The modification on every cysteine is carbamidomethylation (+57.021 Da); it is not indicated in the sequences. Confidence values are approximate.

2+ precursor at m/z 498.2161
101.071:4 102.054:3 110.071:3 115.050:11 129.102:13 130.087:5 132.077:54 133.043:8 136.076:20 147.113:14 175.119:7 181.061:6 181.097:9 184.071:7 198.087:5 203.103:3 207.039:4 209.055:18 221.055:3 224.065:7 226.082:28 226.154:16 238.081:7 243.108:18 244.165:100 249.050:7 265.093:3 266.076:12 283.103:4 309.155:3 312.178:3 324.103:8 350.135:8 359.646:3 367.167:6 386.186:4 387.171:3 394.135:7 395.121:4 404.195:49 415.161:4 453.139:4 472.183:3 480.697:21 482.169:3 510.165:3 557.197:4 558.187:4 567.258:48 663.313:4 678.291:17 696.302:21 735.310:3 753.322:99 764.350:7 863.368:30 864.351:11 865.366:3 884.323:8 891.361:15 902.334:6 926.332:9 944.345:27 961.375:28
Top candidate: NQGEYCPK [99%]
Elemental formula: C41H62N12O15S
Monoisotopic mass: 994.4178 Da
Intensity explained: 61%
Precursor neutral mass: 994.418 Da
Residues whose order the peaks leave open: N1-Q2
Fragment assignments: imm. Q 101.071, imm. E 102.054, y1-H2O 129.102, y1-NH3 130.087, imm. C(cam) 133.043, imm. Y 136.076, y1 147.113, b2-NH3 226.082, y2-H2O 226.154, b2 243.108, y2 244.165, b3-NH3 283.103, YC internal 324.103, GEY internal 350.135, y3-H2O 386.186, y3-NH3 387.171, y3 404.195, GEYC internal 510.165, y4 567.258, y5-H2O 678.291, y5 696.302, y6-H2O 735.310, y6 753.322, y7-H2O 863.368, y7-NH3 864.351

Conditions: The sample was digested using trypsin. These spectra were measured on Orbitrap Fusion Lumos.